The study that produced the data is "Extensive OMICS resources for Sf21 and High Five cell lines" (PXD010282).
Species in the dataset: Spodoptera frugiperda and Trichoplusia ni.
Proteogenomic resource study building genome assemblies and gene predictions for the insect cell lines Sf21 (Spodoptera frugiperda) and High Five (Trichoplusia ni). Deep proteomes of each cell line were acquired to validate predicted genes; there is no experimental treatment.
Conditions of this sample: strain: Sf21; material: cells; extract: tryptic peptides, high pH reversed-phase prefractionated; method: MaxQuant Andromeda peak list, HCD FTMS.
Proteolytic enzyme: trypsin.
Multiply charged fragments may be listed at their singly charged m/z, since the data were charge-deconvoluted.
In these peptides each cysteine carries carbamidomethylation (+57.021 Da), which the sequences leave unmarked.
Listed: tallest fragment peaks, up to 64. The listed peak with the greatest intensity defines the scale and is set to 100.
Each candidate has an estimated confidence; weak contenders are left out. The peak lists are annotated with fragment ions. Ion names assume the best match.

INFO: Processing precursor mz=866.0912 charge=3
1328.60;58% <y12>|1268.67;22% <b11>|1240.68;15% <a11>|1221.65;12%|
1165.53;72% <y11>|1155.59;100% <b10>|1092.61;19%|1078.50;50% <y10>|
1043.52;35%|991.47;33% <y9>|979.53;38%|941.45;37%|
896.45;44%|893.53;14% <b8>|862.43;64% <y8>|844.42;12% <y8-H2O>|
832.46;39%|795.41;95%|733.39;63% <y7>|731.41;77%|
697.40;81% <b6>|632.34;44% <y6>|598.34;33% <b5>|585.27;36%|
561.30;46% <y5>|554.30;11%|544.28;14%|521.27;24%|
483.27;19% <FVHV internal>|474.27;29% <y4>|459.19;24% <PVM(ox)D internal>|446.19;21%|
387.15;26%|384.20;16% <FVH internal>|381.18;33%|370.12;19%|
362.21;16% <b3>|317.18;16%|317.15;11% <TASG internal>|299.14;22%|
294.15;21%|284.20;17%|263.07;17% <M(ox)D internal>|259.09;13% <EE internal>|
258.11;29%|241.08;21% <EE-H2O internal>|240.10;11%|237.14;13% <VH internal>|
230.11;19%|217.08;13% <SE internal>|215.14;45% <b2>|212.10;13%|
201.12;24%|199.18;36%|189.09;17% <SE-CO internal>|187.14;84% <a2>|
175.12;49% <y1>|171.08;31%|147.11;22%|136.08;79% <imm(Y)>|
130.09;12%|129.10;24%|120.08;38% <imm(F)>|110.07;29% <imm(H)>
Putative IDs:
  TLFVHVPVM(ox)DIYSSEETASGLER (0.99)
PTMs: oxidation on M9 | Calculated monoisotopic mass: 2595.2527 Da | Share of listed intensity explained: 59% | Bond coverage: 16 of 22 | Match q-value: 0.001 | Taxon: Spodoptera frugiperda | Measured neutral mass: 2595.252 Da | Order not shown by the fragments: T1-L2, V4-H5, P7-V8, M9-D10, G20-E22